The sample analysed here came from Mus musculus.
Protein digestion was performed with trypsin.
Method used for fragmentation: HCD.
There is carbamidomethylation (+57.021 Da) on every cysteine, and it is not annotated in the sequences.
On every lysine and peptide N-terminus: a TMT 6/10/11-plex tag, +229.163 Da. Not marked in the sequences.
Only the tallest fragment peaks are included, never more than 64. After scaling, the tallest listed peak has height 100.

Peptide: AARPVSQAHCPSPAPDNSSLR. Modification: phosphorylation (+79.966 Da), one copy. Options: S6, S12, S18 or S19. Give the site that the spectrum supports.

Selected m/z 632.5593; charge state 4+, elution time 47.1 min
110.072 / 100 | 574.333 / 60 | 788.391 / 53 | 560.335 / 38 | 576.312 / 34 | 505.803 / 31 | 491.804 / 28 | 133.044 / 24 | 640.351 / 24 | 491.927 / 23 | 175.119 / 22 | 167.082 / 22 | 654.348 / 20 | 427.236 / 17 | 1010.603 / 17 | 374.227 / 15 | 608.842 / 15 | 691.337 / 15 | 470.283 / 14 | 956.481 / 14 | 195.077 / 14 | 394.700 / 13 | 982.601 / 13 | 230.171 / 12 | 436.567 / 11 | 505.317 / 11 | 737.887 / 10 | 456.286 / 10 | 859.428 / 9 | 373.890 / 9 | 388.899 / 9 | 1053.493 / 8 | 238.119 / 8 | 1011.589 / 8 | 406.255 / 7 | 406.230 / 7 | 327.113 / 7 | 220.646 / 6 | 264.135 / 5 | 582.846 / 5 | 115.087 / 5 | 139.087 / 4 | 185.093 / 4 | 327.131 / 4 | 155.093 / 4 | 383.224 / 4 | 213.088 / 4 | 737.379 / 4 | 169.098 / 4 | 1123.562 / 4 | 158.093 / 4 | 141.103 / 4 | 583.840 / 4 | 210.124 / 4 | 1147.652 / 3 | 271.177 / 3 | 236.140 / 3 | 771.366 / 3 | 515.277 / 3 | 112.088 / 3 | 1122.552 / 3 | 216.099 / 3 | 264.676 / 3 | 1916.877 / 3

The peptide is AARPVSQAHCPS[Phospho]PAPDNSSLR, with the modification on S12. On the basis of b8++ at 505.803, b9++ at 574.333 and b10++ at 654.348, the site that fits is S12, not S6. When tested against y5+ at 576.312, y6+ at 691.337 and y7+ at 788.391, the placement at S12 holds and the placement at S18 does not. On the basis of y5+ at 576.312, y6+ at 691.337 and y7+ at 788.391, the site that fits is S12, not S19.

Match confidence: confident
Annotated peaks: 110.072 imm H; 574.333 b9++; 788.391 y7+; 576.312 y5+; 505.803 b8++; 133.044 imm C(cam); 175.119 y1+; 654.348 b10++; 1010.603 b8+; 691.337 y6+; 470.283 b7++; 956.481 y9+; 394.700 y7++; 982.601 a8+; 230.171 tag ion; 436.567 b10+++; 859.428 y8+; 406.255 b6++; 185.093 int PD-CO; 327.131 int PDN; 383.224 b9+++; 213.088 int PD; 737.379 b12-H3PO4++; 169.098 int PA; 1123.562 y11-H3PO4+ iso1; 158.093 y1-NH3+; 141.103 int PA-CO; 1147.652 b9+; 271.177 y2-NH3+; 771.366 y7-NH3+; 112.088 imm R-NH3; 1122.552 y11-H3PO4+; 216.099 int SQ; 264.676 b3++